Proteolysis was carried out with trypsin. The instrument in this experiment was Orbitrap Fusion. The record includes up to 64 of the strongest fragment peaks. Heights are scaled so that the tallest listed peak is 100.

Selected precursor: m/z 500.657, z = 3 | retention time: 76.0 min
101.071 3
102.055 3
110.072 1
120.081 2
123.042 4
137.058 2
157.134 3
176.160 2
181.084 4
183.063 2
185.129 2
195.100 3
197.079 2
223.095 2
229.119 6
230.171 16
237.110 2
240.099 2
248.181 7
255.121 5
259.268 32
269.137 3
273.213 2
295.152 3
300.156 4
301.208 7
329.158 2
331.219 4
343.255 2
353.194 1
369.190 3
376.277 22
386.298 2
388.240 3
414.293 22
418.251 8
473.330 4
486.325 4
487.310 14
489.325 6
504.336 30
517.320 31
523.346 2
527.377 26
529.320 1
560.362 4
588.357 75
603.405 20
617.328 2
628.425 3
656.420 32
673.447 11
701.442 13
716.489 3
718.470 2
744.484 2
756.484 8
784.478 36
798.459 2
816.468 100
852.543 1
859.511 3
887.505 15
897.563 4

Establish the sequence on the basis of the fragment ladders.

The neutral mass calculated from the precursor m/z 500.657 and charge 3+ is 1498.949 Da.

Start at 19.018 (water plus a proton) and follow the y series from the C-terminus:
y1 376.277: +357.259 = K(+229.16)
y2 504.336: +128.059 = Q
y3 603.405: +99.069 = V
y4 716.489: +113.084 = L/I
Difference between MH+ and the last y ion: 783.47 = a gap (residues unknown)

The b series goes from the N-terminus, and its starting value is a proton (1.007):
b1 301.208: +300.201 = A with the terminal +229.16
b2 414.293: +113.085 = L/I
b3 527.377: +113.084 = L/I
b4 656.420: +129.043 = E
b5 784.478: +128.058 = Q
b6 897.563: +113.085 = L/I
MH+ less water exceeds the last b ion by 584.38, corresponding to a gap (residues unknown)

The spectrum matches (tmt)-ALLEQIVQK(tmt), whose calculated mass is 1498.949 Da. The mass differences alone cannot distinguish L from I.

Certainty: 0.99
Peak annotations:
m/z 101.071: immonium Q
m/z 102.055: immonium E
m/z 230.171: tag ion
m/z 273.213: a1
m/z 301.208: b1
m/z 376.277: y1
m/z 386.298: a2
m/z 414.293: b2
m/z 486.325: y2-H2O
m/z 487.310: y2-NH3
m/z 504.336: y2
m/z 527.377: b3
m/z 603.405: y3
m/z 628.425: a4
m/z 656.420: b4
m/z 716.489: y4
m/z 756.484: a5
m/z 784.478: b5
m/z 897.563: b6